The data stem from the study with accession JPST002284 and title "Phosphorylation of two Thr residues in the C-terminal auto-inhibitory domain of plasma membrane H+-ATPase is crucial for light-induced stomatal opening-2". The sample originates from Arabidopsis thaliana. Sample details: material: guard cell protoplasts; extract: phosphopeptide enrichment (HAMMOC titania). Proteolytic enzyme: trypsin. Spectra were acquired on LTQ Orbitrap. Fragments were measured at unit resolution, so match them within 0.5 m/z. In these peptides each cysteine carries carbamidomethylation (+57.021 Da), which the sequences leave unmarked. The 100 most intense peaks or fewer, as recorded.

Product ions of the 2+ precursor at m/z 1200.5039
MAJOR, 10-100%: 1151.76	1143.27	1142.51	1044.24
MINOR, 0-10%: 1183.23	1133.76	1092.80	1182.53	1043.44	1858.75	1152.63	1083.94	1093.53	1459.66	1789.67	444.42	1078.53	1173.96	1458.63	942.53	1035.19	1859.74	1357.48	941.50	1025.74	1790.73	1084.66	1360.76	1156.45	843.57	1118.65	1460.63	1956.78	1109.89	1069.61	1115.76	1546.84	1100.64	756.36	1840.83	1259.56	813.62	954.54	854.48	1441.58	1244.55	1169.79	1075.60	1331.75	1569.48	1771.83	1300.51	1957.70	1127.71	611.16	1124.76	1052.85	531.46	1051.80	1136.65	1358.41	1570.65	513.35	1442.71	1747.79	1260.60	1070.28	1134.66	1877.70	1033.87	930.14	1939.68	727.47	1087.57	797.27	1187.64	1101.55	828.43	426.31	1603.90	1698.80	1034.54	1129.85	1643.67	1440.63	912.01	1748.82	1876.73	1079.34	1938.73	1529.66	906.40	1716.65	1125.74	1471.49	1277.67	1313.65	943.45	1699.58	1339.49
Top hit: SKPIEEEETGSGSQSGGES(+79.97)PEAK, 0.99
PTMs: phosphorylation on S19
Theoretical neutral mass: 2399.0013 Da
Backbone bonds with an ion: 6 of 22
Precursor neutral mass: 2398.993 Da
Order not shown by the fragments: S1-K2, P3-E8, G10-Q14, S15-E18, P20-K23
What each peak is:
y4: 444.42
b8: 942.53
b8 iso1: 943.45
b9: 1043.44
y21-H3PO4++ or y20++: 1044.24
b22-H3PO4++: 1078.53
y21-H2O++: 1083.94
y21++: 1092.80
precursor-H3PO4++: 1151.76
y14: 1357.48
y14 iso1: 1358.41
y15: 1458.63
b14: 1459.66
b14 iso1: 1460.63
y18-H3PO4: 1747.79
y18-H3PO4 iso1: 1748.82
b18: 1789.67
b18 iso1: 1790.73
b19-H3PO4: 1858.75
b19-H3PO4 iso1: 1859.74